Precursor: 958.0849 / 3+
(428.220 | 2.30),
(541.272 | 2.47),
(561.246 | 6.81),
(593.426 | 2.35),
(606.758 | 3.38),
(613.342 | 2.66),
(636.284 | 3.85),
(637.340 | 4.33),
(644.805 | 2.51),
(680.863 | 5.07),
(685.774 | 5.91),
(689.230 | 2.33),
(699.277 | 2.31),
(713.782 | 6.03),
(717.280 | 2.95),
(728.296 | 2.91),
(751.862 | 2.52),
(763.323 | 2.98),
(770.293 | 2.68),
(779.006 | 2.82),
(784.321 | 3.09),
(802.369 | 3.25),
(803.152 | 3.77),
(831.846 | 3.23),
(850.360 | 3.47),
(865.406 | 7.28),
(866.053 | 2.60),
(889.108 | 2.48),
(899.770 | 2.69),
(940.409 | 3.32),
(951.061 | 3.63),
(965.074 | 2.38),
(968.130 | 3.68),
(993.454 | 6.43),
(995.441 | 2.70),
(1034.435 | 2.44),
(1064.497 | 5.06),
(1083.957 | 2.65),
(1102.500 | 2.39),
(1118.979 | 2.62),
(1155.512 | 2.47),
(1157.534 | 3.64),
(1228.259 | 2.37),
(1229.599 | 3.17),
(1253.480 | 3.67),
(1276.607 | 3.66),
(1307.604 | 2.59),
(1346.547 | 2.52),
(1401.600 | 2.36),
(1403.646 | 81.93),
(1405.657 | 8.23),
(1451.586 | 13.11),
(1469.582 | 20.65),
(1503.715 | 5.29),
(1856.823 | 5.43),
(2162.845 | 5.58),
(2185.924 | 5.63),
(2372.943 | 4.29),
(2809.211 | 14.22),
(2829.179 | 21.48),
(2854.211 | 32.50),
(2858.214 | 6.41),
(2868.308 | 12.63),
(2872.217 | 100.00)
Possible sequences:
1) WM[Oxidation]QVSNPEAGETVPGGQAQTGASTESGR + an aluminium ion in place of three protons (+23.958 Da) (site open) (long shot, 25%)
2) W[Oxidation]MQVSNPEAGETVPGGQAQTGASTESGR with an aluminium ion in place of three protons (+23.958 Da); the site is not settled (long shot, 15%)
3) anything else (toss-up, 60%)
Same sequence; the site is what is uncertain.
Measured neutral mass: 2871.233 Da
Fragment annotation, taking the likeliest candidate:
636.284: y6
865.406: y9
993.454: y10
1064.497: y11
1403.646: y15
751.862: y16(2+)
561.246: b4
1469.582: b13
644.805: y14-18(2+)
1451.586: b13-18
2872.217: precursor

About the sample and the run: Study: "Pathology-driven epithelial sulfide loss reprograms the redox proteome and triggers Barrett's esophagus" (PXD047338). Sample origin: Homo sapiens. Sample details: material: esophageal biopsy. Proteolysis: trypsin. The instrument in this experiment was timsTOF Pro 2.